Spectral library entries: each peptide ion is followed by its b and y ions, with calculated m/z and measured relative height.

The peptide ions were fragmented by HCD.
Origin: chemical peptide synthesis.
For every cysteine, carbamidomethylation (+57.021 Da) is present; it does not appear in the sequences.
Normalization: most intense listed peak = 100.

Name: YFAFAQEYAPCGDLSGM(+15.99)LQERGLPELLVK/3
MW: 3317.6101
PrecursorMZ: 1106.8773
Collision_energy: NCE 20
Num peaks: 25
311.14 14 b2
382.18 19 b3
472.35 2 y4
529.24 7 b4
600.28 11 b5
698.44 4 y6
728.34 10 b6
799.95 2 y14(2+)
843.47 3 y15(2+)
857.38 17 b7
900.01 6 y16(2+)
986.03 5 y18(2+)
1020.45 16 b8
1066.05 2 y19(2+)
1091.48 33 b9
1114.57 100 y20(2+)
1150.09 36 y21(2+)
1231.62 24 y22(2+)
1296.15 14 y23(2+)
1311.09 2 b23(2+)
1360.18 8 y24(2+)
1395.69 10 y25(2+)
1469.23 3 y26(2+)
1480.68 2 b26(2+)
1504.75 1 y27(2+)

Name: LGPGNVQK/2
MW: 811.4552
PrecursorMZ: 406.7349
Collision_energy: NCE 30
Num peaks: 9
147.11 28 y1
171.11 12 b2
275.17 5 y2
321.68 100 y6(2+)
350.19 10 y7(2+)
488.28 4 y4
545.30 26 y5
642.36 30 y6
699.38 49 y7

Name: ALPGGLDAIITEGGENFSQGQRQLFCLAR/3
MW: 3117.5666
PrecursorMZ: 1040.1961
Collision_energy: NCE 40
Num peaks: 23
175.12 100 y1
185.13 21 b2
246.16 16 y2
282.18 10 b3
339.20 9 b4
359.24 12 y3
396.22 12 b5
519.27 8 y4
624.34 26 b7
666.34 25 y5
688.86 8 y11(2+)
695.37 8 b8
779.42 13 y6
805.91 23 y13(2+)
862.94 21 y14(2+)
907.48 21 y7
984.48 34 y17(2+)
1049.00 11 y18(2+)
1099.52 23 y19(2+)
1212.61 13 y21(2+)
1248.13 11 y22(2+)
1305.64 10 y23(2+)
1419.20 10 y26(2+)

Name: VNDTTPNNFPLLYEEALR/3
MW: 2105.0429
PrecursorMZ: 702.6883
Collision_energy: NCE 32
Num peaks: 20
175.12 17 y1
214.12 8 b2
288.20 6 y2
359.24 11 y3
390.70 3 y6(2+)
447.24 2 y7(2+)
488.28 26 y4
531.24 1 b5
552.31 16 y9(2+)
617.33 39 y5
625.84 3 y10(2+)
780.39 97 y6
788.41 3 y13(2+)
856.38 1 b8
893.47 64 y7
1003.45 2 b9
1006.56 28 y8
1103.61 100 y9
1250.68 2 y10
1489.73 2 b13

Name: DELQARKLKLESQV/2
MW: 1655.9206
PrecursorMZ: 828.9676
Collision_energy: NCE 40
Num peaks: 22
118.09 3 y1
245.08 100 b2
246.14 6 y2
333.18 4 y3
358.16 18 b3
477.77 6 b8(2+)
486.22 7 b4
541.82 8 b9(2+)
557.26 5 b5
598.36 8 b10(2+)
662.88 7 b11(2+)
703.40 4 y6
706.40 5 b12(2+)
713.36 18 b6
770.43 3 b13(2+)
841.45 25 b7
954.54 14 b8
1082.63 28 b9
1171.72 4 y10
1195.72 6 b10
1299.77 3 y11
1324.76 6 b11

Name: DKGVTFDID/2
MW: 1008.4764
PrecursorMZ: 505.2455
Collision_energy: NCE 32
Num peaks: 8
134.04 40 y1
244.13 7 b2
247.13 16 y2
301.15 7 b3
400.22 21 b4
501.27 13 b5
648.34 10 b6
763.36 100 b7

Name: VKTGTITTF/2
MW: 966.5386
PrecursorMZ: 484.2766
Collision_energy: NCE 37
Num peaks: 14
166.09 100 y1
228.17 15 b2
244.15 1 b5(2+)
267.13 49 y2
300.69 1 b6(2+)
329.22 6 b3
351.21 1 b7(2+)
368.18 2 y3
386.24 2 b4
487.29 6 b5
600.37 4 b6
701.42 2 b7
802.47 1 b8
868.48 2 y8

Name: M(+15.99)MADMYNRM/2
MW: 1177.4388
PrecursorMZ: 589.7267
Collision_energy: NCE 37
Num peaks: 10
150.06 11 y1
279.08 24 b2
306.16 9 y2
350.12 5 b3
420.20 14 y3
465.15 6 b4
583.27 48 y4
714.31 85 y5
829.33 50 y6
900.37 100 y7

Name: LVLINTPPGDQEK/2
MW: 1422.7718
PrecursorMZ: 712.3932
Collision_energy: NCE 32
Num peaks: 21
147.11 2 y1
213.16 60 b2
276.16 1 y2
326.24 39 b3
337.16 1 y6(2+)
385.69 5 y7(2+)
404.21 4 y3
436.21 1 y8(2+)
439.33 3 b4
519.24 2 y4
549.77 1 y10(2+)
553.37 1 b5
576.26 3 y5
654.42 2 b6
673.32 17 y6
770.37 100 y7
871.42 19 y8
985.46 29 y9
1098.54 14 y10
1211.63 8 y11
1310.70 1 y12